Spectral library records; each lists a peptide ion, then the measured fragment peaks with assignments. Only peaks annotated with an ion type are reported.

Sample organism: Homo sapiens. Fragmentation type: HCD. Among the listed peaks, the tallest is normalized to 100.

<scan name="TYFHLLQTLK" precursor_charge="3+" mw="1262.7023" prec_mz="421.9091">
<mz>110.072 120.081 129.103 130.087 136.076 147.114 237.124 257.138 265.119 285.136 361.246 426.769 448.196 489.304 500.303 581.836 602.391 715.473</mz>
<height>5 6 5 6 13 12 100 4 7 29 5 34 5 5 46 35 8 28</height>
<assignment>"immonium H" "immonium F" "y1-H2O" "y1-NH3" "immonium Y" "y1" "a2" "internal FH-CO" "b2" "internal FH" "y3" "y7 2+" "internal YFH" "y4" "y8 2+" "y9 2+" "y5" "y6"</assignment>
</scan>
Assignment confidence: 99%